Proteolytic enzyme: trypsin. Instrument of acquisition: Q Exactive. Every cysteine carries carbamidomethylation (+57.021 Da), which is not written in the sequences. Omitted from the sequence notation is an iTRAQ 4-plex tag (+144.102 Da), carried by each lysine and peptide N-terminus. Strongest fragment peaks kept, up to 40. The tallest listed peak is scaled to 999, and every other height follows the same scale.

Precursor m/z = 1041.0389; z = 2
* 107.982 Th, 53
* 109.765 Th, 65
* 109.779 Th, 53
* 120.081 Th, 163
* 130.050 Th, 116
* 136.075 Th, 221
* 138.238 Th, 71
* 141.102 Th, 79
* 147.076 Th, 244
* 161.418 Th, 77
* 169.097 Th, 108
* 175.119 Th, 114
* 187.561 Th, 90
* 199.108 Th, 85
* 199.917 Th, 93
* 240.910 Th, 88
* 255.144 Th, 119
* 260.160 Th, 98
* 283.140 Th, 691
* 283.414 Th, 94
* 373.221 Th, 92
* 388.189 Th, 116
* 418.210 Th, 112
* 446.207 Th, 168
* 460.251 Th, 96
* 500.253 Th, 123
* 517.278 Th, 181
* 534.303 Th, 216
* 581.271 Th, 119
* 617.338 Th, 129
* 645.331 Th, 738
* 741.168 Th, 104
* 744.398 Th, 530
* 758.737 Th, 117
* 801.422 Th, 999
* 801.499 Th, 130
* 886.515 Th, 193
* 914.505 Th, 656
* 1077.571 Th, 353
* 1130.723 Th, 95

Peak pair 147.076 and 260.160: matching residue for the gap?
The observed gap, 113.084, agrees with the residue mass of leucine or isoleucine (L/I), 113.084.

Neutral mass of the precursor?
A neutral mass of 2080.063 Da follows from (m/z − 1.00728) × 2.

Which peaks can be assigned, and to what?
130.050 -> y1-NH3+, 136.075 -> Y immonium, 141.102 -> internal PA-CO, 147.076 -> y1+, 169.097 -> internal PA, 260.160 -> y2+, 283.140 -> internal PAN, 373.221 -> b2+, 460.251 -> b3+, 517.278 -> b4+, 617.338 -> a5+, 645.331 -> b5+, 744.398 -> b6+, 801.422 -> b7+, 886.515 -> a8+, 914.505 -> b8+, 1077.571 -> b9+

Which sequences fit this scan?
LDSGQVGLYPANYVEAIQ 0.99

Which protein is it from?
Protein kinase C and casein kinase substrate in neurons protein 2 (Pacsin2, Q9WVE8), residues 469 to 486.

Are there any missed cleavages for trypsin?
None.

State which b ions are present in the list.
b2, b3, b4, b5, b6, b7, b8 and b9.